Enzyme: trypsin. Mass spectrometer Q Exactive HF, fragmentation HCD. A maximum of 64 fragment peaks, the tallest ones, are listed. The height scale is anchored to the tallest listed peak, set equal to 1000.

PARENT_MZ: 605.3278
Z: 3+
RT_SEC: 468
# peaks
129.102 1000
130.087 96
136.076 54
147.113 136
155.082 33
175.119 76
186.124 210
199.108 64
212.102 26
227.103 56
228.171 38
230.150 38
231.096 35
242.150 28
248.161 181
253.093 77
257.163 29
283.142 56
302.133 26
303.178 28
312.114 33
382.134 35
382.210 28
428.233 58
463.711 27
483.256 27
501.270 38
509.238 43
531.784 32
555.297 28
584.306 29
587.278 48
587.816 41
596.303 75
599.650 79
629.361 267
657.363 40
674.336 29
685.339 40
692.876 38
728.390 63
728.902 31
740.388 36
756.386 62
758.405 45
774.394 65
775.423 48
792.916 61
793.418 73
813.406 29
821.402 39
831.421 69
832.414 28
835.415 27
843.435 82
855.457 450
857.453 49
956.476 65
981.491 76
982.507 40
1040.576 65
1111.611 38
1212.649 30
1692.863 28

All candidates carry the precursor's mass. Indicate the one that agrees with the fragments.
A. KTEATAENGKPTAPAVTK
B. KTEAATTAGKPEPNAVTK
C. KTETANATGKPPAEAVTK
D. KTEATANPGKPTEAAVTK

Choice B, KTEAATTAGKPEPNAVTK. Matched fragment ions of the b and y series: 8 for A, 18 for B, 6 for C and 9 for D.

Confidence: 99%
Assignments: {"129.102": "y1-H2O", "855.457": "y8", "629.361": "y6", "186.124": "internal GK", "248.161": "y2", "147.113": "y1", "130.087": "y1-NH3", "843.435": "y17^2", "599.650": "parent-NH3^3", "793.418": "y16^2 13C", "831.421": "b9", "774.394": "b8", "1040.576": "y10", "199.108": "internal PE-CO", "728.390": "y15^2", "756.386": "b8-H2O", "792.916": "y16^2", "428.233": "y8^2", "283.142": "internal PNA", "227.103": "internal PE", "758.405": "y7", "509.238": "internal PEPNA", "657.363": "y13^2", "692.876": "y14^2", "501.270": "b5", "1111.611": "y11", "230.150": "b2", "740.388": "y7-H2O", "231.096": "internal TE", "1212.649": "y12", "257.163": "internal AGK", "813.406": "b9-H2O", "584.306": "b6-H2O", "382.210": "internal PNAV", "483.256": "b5-H2O", "302.133": "internal TEA", "212.102": "internal PN"}